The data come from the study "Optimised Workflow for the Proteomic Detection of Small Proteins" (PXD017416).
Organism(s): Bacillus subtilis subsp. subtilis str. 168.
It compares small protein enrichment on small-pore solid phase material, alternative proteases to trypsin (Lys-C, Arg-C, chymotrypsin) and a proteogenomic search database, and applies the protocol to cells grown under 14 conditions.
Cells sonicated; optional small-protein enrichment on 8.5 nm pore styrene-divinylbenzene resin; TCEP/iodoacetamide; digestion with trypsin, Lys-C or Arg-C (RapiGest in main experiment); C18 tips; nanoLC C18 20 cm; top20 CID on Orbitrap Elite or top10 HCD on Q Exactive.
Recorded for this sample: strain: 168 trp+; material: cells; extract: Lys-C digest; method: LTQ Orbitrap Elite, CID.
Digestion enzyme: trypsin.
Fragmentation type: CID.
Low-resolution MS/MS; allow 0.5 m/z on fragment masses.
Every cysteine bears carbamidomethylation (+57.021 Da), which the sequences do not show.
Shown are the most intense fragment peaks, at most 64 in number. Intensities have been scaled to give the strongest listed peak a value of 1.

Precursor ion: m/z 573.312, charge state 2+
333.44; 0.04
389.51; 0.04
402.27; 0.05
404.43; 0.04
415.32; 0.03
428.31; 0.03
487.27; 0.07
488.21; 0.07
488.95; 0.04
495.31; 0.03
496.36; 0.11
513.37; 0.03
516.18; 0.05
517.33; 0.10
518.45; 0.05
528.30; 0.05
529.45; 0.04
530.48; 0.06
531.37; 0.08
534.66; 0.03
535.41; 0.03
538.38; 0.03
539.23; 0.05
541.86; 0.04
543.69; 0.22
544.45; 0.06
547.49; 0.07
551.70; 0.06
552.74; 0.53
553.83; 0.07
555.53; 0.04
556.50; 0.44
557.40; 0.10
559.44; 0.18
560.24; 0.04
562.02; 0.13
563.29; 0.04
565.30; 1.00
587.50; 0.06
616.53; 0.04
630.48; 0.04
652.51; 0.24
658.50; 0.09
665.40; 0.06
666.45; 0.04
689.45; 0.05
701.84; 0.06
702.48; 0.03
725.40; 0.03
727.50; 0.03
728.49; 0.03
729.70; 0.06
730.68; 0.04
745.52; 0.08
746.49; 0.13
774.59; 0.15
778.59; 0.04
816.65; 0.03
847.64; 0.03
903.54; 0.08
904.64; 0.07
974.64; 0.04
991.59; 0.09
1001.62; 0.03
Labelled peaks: nothing assigned
Best hit: unknown
Observed mass: 1144.609 Da